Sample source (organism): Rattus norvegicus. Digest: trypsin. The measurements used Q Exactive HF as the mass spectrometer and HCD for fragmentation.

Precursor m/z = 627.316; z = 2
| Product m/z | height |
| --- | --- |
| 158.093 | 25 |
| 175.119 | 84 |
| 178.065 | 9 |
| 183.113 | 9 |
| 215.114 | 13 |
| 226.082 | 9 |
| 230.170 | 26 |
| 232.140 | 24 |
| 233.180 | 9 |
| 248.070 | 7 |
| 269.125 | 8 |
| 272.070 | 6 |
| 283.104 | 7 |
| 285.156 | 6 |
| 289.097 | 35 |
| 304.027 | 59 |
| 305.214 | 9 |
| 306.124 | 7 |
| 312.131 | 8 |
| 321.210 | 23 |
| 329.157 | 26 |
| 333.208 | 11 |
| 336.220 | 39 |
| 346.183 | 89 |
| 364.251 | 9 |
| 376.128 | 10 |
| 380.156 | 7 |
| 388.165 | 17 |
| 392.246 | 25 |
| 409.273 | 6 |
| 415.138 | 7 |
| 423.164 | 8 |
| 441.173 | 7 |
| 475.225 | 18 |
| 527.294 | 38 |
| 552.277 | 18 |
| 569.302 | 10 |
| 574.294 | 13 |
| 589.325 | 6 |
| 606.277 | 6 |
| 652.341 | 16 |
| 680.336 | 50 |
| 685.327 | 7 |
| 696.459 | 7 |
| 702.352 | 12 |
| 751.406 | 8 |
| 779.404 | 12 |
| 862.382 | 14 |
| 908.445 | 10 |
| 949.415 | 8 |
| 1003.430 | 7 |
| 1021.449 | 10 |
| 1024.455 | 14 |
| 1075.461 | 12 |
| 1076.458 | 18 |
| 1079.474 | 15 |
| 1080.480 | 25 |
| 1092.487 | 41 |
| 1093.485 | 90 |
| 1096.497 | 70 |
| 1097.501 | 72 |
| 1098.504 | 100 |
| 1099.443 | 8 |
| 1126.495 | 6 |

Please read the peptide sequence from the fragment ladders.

At charge 2+, a precursor m/z of 627.316 gives a neutral mass of 1252.617 Da.

The y-ion series, read from the C-terminus, with a start of 19.018 (water plus a proton):
y1 175.119: +156.101 = R
y2 232.140: +57.021 = G
y3 346.183: +114.043 = N
y4 475.225: +129.042 = E
y5 574.294: +99.069 = V
y6 702.352: +128.058 = Q
y7 862.382: +160.030 = C(+57.02)
Going from the last y ion to the whole peptide (MH+): 391.24 = S with the terminal +304.21

b series, N-terminal residue first, counted from a proton (1.007):
b1 392.246: +391.239 = S with the terminal +304.21
b2 552.277: +160.031 = C(+57.02)
b3 680.336: +128.059 = Q
b4 779.404: +99.068 = V
b5 908.445: +129.041 = E
Mass difference, last b ion to MH+ minus H2O: 327.17 = an unassigned stretch

The peptide assignment is [+304.2071]-SC[+57.0215]QVENGR, for which the calculated mass is 1252.615 Da.

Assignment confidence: secure, 99%
Annotation: y1-NH3 at 158.09; y1 at 175.12; y2-NH3 at 215.11; y2 at 232.14; intact tag at 305.21; y3-NH3 at 329.16; y3 at 346.18; a1 at 364.25; int(C[+57.0215]QV) at 388.17; b1 at 392.25; y4 at 475.23; b2 at 552.28; y5 at 574.29; a3 at 652.34; b3 at 680.34; y6-NH3 at 685.33; y6 at 702.35; a4 at 751.41; b4 at 779.40; y7 at 862.38; b5 at 908.45